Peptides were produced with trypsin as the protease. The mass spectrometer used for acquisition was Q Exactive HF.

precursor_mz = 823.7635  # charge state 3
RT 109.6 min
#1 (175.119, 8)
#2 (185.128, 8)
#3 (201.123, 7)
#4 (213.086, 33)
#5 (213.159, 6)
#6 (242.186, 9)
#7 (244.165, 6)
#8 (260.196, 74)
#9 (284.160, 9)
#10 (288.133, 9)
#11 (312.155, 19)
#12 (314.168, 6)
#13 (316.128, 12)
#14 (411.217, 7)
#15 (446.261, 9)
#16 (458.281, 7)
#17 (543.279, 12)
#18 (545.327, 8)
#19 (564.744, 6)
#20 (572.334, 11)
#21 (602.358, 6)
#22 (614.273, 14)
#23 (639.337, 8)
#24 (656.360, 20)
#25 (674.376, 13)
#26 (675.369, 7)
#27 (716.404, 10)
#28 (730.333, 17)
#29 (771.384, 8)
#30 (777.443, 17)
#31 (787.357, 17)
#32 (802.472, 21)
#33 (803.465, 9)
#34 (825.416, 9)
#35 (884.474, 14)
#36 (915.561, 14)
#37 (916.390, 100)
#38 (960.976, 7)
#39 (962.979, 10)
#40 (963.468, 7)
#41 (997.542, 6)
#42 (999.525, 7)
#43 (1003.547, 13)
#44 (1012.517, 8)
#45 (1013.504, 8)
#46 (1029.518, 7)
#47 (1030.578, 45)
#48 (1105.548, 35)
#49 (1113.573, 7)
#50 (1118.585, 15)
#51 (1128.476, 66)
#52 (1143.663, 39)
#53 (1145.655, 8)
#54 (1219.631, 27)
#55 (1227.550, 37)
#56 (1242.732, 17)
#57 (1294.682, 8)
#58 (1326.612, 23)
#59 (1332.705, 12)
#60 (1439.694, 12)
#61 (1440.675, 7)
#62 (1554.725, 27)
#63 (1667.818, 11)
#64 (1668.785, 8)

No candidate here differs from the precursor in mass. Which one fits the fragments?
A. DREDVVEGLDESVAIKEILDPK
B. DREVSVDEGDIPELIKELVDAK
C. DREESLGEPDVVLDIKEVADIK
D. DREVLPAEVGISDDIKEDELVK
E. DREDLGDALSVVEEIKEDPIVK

Final answer: C, DREESLGEPDVVLDIKEVADIK.

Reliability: 0.99
Interpreted peaks: 201.123 = int(SL) | 213.086 = int(PD) | 213.159 = int(VL) | 242.186 = y2-H2O | 260.196 = y2 | 312.155 = int(PDV) | 446.261 = y4 | 458.281 = y8²⁺ | 545.327 = y5 | 564.744 = b10²⁺ | 572.334 = y10²⁺ | 614.273 = b11²⁺ | 639.337 = int(PDVVLD) | 656.360 = y6-H2O | 674.376 = y6 | 730.333 = b6 | 777.443 = y14²⁺ | 787.357 = b7 | 802.472 = y7 | 825.416 = b15-H2O²⁺ | 915.561 = y8 | 916.390 = b8 | 962.979 = b17²⁺ | 1012.517 = b18²⁺ | 1030.578 = y9 | 1105.548 = b20²⁺ | 1128.476 = b10 | 1143.663 = y10 | 1227.550 = b11 | 1242.732 = y11 | 1326.612 = b12 | 1439.694 = b13 | 1554.725 = b14 | 1667.818 = b15